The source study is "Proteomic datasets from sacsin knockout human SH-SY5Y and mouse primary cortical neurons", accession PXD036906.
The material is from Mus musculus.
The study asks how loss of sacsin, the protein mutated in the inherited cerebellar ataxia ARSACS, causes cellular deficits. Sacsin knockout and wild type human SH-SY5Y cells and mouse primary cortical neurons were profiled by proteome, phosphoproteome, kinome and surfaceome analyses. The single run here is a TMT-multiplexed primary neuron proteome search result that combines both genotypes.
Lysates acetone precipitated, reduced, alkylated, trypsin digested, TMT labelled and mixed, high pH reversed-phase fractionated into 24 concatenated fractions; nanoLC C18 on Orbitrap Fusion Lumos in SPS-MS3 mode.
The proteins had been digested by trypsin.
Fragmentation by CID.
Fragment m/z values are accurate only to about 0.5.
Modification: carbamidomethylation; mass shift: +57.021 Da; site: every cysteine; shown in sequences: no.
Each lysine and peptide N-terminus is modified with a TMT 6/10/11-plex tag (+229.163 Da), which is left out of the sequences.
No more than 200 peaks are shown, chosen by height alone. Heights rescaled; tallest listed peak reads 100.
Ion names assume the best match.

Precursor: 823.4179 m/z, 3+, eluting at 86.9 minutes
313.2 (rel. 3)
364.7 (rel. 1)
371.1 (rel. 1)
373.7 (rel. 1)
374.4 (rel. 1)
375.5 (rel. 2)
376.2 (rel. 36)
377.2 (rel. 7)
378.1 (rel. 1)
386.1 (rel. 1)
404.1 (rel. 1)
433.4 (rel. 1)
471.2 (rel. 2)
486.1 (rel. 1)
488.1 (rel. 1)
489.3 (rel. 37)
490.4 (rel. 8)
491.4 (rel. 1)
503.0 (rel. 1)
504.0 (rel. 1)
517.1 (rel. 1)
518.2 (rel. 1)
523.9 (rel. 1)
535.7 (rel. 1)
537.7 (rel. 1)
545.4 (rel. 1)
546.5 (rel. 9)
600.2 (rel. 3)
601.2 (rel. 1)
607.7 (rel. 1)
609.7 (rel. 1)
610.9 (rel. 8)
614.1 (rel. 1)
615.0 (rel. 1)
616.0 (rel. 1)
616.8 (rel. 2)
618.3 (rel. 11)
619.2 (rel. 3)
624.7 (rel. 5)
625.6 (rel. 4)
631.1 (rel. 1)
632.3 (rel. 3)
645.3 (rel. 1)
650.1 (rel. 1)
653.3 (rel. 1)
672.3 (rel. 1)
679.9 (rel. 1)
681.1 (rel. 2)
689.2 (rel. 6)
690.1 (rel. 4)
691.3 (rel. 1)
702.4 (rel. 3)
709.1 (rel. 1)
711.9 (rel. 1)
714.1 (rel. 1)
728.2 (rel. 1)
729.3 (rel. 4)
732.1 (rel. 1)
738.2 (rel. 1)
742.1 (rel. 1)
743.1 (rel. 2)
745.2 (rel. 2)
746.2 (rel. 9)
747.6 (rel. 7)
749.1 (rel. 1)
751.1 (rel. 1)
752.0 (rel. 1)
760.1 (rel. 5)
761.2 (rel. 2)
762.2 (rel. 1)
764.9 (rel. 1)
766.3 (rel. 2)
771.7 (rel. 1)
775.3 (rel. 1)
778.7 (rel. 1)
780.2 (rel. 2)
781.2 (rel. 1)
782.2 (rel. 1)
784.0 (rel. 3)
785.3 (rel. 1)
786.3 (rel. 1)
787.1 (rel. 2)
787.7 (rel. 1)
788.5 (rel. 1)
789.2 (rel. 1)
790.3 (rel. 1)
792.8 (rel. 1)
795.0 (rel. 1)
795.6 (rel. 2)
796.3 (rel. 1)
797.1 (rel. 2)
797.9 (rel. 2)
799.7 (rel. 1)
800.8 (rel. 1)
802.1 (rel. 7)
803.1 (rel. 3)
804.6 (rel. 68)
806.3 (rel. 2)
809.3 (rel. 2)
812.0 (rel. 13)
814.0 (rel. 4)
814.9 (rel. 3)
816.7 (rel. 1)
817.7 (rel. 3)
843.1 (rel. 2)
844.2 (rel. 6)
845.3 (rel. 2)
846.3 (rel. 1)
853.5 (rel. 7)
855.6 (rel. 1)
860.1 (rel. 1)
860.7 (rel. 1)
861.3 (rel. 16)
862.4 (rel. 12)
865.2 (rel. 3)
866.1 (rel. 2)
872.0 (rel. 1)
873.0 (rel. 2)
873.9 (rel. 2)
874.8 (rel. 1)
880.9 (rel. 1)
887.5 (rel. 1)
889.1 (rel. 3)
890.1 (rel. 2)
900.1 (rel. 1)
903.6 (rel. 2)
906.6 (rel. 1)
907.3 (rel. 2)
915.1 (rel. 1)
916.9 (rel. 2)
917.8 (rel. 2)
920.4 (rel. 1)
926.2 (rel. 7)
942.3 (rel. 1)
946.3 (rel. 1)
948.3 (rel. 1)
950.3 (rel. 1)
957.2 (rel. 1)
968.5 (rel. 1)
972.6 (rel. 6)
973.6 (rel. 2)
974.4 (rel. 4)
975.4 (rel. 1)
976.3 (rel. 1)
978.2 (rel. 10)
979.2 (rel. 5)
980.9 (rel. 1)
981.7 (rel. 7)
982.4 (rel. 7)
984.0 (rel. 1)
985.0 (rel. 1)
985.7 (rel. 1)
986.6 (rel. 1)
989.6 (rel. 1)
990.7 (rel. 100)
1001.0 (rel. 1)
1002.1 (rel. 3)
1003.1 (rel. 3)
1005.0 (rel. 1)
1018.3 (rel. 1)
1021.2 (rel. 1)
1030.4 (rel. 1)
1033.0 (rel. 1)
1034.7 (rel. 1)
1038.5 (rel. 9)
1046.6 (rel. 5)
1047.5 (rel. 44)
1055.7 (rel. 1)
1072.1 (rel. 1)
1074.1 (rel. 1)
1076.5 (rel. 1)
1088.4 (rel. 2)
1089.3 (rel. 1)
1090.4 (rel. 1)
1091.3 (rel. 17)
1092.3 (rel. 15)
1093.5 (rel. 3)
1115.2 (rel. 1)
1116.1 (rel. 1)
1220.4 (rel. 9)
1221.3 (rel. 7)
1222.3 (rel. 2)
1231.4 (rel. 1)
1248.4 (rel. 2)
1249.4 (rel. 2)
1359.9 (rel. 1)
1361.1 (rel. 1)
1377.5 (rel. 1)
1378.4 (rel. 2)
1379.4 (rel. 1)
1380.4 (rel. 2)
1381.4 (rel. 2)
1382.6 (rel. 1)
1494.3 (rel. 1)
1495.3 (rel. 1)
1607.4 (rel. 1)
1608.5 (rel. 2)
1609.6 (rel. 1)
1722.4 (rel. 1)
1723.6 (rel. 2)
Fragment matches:
- 376.2: y1
- 489.3: y2
- 618.3: y3
- 746.2: y4
- 861.3: y5
- 974.4: y6
- 624.7: y8 2+
- 689.2: y9 2+
- 865.2: b5
- 978.2: b6
- 1091.3: b7
- 546.5: b7 2+
- 1220.4: b8
- 1380.4: b9
- 804.6: b11 2+
- 990.7: b14 2+
- 471.2: y2-H2O
- 600.2: y3-H2O
- 729.3: y4-NH3
- 844.2: y5-NH3
- 916.9: b13-H2O 2+
- 1038.5: b15-NH3 2+ or b15-H2O 2+
- 377.2: y1 13C
- 490.4: y2 13C
- 601.2: y3-H2O 13C
- 619.2: y3 13C
- 845.3: y5-NH3 13C
- 866.1: b5 13C
- 975.4: y6 13C
- 979.2: b6 13C
- 1221.3: b8 13C
Candidates:
  SW[+31.9898]DTNLIECNLDQELK: 0.85
PTMs: dioxidation on W2 | Molecular formula: C100[13C]8H172N24[15N]2O37S | Mass error: +0.5 ppm | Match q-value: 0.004 | Protein's organism: Mus musculus | Neutral mass: 2467.232 Da